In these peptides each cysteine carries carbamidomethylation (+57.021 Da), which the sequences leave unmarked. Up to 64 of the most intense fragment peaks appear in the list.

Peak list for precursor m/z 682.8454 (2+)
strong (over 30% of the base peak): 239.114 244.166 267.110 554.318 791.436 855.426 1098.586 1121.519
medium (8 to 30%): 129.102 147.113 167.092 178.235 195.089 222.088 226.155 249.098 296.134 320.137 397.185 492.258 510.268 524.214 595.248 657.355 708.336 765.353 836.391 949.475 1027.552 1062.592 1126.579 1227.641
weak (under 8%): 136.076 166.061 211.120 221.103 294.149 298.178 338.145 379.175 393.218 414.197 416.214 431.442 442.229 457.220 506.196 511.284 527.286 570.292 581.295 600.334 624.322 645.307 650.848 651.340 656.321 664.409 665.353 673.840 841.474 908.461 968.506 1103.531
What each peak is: 129.102 = y1-H2O | 147.113 = y1 | 226.155 = y2-H2O | 239.114 = a2 | 244.166 = y2 | 249.098 = b2-H2O | 267.110 = b2 | 320.137 = b3-H2O | 338.145 = b3 | 416.214 = y4 | 506.196 = b5-H2O | 511.284 = y5-H2O | 524.214 = b5 | 595.248 = b6 | 600.334 = y6 | 657.355 = y7 | 673.840 = precursor-H2O^2+ | 708.336 = b7 | 765.353 = b8 | 836.391 = b9 | 841.474 = y9 | 949.475 = b10 | 1027.552 = y11 | 1098.586 = y12 | 1103.531 = b12-H2O | 1121.519 = b12 | 1227.641 = y13
Peptide: HEAGEALGAIGDPK
Confidence: high
Also possible: nothing close
Modifications: none | Formula: C58H93N17O21 | Share of listed intensity explained: 58% | Backbone bonds with an ion: 11 of 13 | Protein: Deoxyhypusine hydroxylase (LOC113492078, A0A7E5VA62) | Protein positions: 91-104 | Organism: Trichoplusia ni | Observed mass: 1363.676 Da

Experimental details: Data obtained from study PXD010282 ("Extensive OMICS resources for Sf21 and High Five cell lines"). Organisms in this study: Spodoptera frugiperda and Trichoplusia ni. Proteins were proteolysed with trypsin. Note that fragments of known charge are reported as if singly charged.